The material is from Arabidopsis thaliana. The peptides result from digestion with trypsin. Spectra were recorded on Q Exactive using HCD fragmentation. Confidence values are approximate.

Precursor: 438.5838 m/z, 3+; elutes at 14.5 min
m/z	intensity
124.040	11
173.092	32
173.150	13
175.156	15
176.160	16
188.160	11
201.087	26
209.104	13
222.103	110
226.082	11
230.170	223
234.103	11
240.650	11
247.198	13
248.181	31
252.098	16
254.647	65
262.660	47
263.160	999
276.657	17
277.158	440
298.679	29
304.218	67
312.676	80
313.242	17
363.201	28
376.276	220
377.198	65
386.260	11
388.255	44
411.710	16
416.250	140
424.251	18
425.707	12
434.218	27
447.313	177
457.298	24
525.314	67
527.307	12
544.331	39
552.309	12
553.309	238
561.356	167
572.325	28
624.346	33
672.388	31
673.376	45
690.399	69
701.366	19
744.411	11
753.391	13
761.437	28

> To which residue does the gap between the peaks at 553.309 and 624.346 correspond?
Measured gap 71.037 versus residue mass 71.037: a match to alanine (A).

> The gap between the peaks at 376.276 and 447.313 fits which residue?
The separation is 71.037, consistent with alanine (A) at residue mass 71.037.

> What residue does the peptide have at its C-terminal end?
K = lysine.

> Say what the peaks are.
y1 +K[TMT6plex] = 376.28 | y2 +A = 447.31 | y3 +N = 561.36 | y4 +E = 690.40 | y5 +A = 761.44 | b1 +[TMT6plex]-W = 416.25 | b2 +H = 553.31 | b2++ = 277.16 | b3 +A = 624.35 | b3++ = 312.68 | b4 +E = 753.39 | b4++ = 377.20 | b5++ +N = 434.22 | y3-NH3 = 544.33 | y4-H2O = 672.39 | y4-NH3 = 673.38 | y5-NH3 = 744.41 | b5-NH3++ = 425.71 | a1 = 388.26 | a2 = 525.31 | int. AE-CO = 173.09 | int. AE = 201.09 | int. HA = 209.10 | whole tag = 230.17

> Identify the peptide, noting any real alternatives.
[TMT6plex]-WHAENAK[TMT6plex] - 99%